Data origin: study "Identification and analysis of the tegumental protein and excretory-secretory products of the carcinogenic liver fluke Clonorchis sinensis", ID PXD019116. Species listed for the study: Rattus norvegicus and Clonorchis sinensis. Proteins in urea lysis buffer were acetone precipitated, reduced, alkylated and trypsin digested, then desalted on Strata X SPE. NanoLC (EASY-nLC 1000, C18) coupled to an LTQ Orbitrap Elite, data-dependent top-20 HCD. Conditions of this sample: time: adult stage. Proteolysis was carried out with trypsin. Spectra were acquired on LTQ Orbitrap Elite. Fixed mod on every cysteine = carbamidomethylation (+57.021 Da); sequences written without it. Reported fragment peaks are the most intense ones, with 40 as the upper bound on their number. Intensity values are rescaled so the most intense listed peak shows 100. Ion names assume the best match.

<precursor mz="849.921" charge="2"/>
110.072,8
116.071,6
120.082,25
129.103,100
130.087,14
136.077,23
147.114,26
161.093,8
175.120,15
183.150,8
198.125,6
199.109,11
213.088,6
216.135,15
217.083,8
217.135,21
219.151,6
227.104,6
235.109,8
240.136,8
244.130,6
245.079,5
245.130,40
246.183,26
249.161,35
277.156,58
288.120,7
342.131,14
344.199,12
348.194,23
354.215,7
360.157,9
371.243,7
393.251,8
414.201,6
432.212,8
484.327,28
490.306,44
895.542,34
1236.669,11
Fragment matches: 147.114 -> y1+ | 246.183 -> y2+ | 393.251 -> y3+ | 490.306 -> y4+ | 432.212 -> b4+ | 129.103 -> y1-H2O+ | 130.087 -> y1-NH3+ | 414.201 -> b4-H2O+ | 161.093 -> a2+ | 288.120 -> int. SEA | 344.199 -> int. PFV | 360.157 -> int. DPF | 120.082 -> immonium F
Proposed peptide: TSKDESEAFVDPFVK [90%]
Formula: C76H115N17O27; Theoretical neutral mass: 1697.8148 Da; Intensity explained: 41%; Residues whose order the peaks leave open: T1-D4, E5-D11
Further peaks fit a co-eluting peptide: IYALPEDPKADLPVR (2+), giving 175.120 -> y1+ | 277.156 -> b2+ | 348.194 -> b3+ | 371.243 -> y3+ | 484.327 -> y4+ | 895.542 -> y8+ | 1236.669 -> y11+